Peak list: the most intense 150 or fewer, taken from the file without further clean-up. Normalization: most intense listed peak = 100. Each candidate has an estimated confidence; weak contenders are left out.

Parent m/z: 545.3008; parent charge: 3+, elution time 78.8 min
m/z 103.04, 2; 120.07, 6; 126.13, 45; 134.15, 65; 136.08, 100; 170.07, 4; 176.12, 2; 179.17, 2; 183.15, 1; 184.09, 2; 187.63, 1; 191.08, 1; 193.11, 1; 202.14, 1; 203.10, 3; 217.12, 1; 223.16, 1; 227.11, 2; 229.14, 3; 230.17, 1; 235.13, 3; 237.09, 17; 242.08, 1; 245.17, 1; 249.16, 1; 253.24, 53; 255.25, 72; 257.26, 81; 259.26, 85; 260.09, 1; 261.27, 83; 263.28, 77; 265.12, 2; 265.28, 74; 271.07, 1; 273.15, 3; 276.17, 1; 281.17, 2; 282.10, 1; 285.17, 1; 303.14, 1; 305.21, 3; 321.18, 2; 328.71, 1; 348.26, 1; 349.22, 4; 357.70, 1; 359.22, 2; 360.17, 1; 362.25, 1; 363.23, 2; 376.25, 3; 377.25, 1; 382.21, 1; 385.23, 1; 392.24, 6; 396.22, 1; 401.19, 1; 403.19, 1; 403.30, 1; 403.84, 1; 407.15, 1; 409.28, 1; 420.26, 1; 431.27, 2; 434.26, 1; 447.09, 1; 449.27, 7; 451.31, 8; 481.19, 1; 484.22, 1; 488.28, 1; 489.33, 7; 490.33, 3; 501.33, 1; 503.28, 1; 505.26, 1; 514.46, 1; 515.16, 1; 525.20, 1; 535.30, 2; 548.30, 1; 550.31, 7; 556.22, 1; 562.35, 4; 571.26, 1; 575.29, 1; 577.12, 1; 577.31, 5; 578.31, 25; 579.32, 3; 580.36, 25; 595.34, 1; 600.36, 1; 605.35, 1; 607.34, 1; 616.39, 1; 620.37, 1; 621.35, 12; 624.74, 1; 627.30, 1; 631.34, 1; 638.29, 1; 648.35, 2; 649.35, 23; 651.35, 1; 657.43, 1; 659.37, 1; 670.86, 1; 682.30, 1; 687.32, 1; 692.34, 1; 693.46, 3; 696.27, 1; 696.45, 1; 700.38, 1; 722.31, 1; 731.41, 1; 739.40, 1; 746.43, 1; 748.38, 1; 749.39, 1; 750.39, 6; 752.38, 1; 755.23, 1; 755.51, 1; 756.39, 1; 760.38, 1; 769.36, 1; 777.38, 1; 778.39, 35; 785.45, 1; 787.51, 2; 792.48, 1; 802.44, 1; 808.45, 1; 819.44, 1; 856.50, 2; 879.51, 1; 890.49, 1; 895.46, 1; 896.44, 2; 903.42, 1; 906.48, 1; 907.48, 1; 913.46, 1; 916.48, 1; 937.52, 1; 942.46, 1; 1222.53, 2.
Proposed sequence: (tmtpro)-SGEAEYIEK(tmtpro) - 0.99
Molecular formula: C60[13C]14H118N12[15N]4O24
Calculated monoisotopic mass: 1632.8856 Da
Precursor error: -3.1 ppm
Bond coverage: 8 of 8
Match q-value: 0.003
Neutral mass: 1632.881 Da
Specificity: one end was not made by the enzyme
Residues whose order the peaks leave open: none
Assignments: reporter ion at 126.13; reporter ion at 134.15; Y immonium at 136.08; b1 at 392.24; b2 at 449.27; y1 at 451.31; a3 at 550.31; y2-H2O at 562.35; b3 at 578.31; b3 iso1 at 579.32; y2 at 580.36; a4 at 621.35; b4-H2O at 631.34; b4 at 649.35; y3 at 693.46; a5 at 750.39; b5-H2O at 760.38; b5 at 778.39; y4 at 856.50

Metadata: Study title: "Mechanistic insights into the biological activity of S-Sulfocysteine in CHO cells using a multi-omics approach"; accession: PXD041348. The origin of the sample is Cricetulus griseus. The sample: run type: fraction series; strain: CHO-K1 GS; material: cells; extract: tryptic peptides, high pH reversed-phase fraction; fraction: fraction 1. Peptides were produced with trypsin as the protease. Acquisition instrument: timsTOF Pro.